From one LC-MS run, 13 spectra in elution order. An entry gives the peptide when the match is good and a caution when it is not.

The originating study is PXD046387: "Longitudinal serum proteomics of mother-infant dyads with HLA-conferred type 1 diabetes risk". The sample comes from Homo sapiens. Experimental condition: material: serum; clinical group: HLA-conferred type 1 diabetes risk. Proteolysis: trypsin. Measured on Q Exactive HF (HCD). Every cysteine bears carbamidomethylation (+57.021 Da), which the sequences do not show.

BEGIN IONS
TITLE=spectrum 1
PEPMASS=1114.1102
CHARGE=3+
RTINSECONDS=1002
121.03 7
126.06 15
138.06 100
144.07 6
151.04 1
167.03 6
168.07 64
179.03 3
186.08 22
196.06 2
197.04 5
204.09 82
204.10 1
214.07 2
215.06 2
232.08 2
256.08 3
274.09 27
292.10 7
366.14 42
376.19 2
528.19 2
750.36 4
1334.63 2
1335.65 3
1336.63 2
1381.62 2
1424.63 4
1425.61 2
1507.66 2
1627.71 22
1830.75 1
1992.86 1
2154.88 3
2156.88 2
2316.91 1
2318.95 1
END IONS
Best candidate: unknown

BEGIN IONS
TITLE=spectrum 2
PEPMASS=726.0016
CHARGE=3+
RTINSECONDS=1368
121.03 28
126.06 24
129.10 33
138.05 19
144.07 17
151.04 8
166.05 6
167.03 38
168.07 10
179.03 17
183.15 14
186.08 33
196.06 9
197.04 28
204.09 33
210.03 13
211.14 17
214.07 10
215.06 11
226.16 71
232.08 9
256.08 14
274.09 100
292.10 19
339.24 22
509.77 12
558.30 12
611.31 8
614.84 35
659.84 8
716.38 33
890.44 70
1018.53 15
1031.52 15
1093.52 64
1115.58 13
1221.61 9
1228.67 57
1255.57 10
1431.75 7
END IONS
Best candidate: no confident match

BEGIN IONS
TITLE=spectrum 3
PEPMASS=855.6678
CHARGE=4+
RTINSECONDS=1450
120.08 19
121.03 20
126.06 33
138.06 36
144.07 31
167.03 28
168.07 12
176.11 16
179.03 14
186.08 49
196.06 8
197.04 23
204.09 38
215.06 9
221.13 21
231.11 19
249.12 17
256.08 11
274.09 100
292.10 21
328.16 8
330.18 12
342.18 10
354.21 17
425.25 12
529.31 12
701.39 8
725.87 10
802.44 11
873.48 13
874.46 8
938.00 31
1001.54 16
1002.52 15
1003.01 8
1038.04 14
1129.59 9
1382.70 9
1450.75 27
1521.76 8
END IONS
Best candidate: unassigned

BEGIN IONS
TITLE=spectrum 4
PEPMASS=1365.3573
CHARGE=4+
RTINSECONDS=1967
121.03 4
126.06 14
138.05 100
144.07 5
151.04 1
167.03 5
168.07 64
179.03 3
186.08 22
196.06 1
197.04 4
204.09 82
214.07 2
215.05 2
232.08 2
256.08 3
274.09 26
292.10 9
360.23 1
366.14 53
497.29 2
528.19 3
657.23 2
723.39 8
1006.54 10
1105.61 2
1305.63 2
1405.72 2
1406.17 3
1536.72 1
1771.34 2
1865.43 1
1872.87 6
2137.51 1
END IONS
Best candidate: none found

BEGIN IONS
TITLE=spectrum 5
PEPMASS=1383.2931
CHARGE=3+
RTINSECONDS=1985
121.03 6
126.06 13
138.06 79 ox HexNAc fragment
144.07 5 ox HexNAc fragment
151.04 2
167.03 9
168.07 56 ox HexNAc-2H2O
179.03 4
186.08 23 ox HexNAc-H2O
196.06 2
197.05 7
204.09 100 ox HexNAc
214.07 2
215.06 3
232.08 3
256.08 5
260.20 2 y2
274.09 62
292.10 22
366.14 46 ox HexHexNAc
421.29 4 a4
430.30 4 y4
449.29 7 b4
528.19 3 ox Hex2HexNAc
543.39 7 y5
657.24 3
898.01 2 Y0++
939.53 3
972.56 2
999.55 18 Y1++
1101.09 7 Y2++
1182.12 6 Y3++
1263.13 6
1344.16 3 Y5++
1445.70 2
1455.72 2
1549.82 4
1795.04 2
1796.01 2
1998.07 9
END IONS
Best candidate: VVLHPNYSQVDIGLIK carrying about 2353 Da of N-glycan of unsettled composition [very likely, 90%]

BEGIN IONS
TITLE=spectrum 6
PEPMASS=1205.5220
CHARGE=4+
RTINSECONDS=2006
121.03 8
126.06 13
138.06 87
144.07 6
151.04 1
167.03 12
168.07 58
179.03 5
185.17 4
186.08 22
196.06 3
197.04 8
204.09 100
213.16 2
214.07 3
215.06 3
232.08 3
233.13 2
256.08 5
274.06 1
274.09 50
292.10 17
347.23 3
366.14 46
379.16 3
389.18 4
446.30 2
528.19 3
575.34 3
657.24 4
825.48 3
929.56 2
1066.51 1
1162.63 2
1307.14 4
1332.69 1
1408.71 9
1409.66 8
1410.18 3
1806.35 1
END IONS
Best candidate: unknown

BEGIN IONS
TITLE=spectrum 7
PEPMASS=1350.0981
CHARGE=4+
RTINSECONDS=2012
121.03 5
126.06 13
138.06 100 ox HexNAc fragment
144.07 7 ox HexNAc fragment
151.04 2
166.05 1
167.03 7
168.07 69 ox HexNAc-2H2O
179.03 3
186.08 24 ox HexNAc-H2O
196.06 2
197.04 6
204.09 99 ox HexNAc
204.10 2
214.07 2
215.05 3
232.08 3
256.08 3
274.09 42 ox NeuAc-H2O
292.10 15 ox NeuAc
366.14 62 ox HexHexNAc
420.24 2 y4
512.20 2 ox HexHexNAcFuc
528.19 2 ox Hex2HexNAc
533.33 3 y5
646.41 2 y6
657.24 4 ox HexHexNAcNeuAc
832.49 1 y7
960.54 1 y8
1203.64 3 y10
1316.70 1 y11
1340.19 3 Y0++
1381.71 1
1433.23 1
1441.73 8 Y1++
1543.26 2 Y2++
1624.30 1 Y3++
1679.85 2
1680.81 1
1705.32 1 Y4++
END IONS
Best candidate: MVSHHN[Glycan:HexNAc5Hex6Fuc1NeuAc2]LTTGATLINEQWLLTTAK via the M+2 peak [very likely, 90%]

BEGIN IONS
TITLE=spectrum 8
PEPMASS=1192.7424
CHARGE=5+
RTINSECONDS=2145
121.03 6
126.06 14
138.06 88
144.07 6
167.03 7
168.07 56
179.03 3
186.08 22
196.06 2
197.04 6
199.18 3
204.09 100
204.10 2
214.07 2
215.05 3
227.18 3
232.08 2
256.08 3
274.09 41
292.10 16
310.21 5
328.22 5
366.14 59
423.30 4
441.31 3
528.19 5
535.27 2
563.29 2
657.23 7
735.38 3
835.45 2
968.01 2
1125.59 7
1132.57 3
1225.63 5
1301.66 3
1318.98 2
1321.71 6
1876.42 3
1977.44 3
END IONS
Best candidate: no reliable match

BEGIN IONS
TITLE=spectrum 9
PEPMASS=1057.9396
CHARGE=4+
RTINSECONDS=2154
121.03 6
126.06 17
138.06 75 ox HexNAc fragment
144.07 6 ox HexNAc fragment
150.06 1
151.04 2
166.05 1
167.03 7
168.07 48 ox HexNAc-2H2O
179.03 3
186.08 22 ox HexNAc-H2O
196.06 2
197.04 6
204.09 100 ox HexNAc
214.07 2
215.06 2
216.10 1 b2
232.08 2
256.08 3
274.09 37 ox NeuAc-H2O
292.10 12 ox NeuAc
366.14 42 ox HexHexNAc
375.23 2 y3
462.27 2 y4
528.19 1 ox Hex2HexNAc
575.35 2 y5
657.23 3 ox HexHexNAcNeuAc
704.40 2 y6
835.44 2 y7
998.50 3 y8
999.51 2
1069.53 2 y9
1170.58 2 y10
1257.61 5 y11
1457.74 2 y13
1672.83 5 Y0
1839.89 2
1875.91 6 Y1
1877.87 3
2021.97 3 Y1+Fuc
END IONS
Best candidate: N[Glycan:HexNAc5Hex5Fuc1NeuAc2]TSISTAYMELSSLR via the M+2 peak [very likely, 90%]

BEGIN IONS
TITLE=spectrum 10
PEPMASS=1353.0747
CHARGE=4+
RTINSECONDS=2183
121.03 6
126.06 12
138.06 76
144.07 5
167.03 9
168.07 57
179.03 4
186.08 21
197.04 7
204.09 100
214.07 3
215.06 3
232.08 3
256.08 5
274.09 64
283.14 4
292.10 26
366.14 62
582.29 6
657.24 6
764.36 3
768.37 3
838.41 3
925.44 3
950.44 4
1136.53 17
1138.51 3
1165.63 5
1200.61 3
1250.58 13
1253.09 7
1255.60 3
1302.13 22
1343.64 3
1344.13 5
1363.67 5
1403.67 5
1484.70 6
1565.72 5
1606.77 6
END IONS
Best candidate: no reliable match

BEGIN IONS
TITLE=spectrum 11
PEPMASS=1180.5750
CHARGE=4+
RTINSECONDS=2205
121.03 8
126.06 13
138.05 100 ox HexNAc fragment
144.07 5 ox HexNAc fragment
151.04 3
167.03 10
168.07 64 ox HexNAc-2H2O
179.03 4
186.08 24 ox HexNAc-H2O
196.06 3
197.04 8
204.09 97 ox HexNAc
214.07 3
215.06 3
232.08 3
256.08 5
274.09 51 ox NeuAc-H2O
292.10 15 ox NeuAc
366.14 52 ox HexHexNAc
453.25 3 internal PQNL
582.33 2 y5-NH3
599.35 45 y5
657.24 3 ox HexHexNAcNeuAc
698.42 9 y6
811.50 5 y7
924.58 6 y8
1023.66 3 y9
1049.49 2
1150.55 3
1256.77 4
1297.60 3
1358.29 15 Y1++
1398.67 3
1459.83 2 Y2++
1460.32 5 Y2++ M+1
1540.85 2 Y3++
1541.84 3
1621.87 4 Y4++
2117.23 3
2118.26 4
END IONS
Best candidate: AKVGQLQLSHN[Glycan:HexNAc4Hex5NeuAc2]LSLVILVPQNLK via the M+2 peak [very likely, 90%]

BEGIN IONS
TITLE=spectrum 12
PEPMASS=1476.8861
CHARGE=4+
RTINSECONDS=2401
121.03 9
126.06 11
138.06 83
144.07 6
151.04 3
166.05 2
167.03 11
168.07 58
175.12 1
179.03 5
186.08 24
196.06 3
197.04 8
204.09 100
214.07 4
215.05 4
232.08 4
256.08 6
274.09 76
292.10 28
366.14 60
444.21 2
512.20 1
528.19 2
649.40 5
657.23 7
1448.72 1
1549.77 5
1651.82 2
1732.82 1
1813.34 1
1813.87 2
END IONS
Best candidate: no peptide assigned

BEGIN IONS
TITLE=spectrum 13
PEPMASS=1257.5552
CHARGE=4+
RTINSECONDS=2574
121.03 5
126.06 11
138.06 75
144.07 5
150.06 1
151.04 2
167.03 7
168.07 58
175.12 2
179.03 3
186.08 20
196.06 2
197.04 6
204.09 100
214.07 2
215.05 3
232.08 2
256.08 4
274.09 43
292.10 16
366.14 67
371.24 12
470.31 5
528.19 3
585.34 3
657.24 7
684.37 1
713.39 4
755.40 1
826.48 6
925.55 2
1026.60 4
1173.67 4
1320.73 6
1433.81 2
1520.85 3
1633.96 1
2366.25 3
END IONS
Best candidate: no reliable match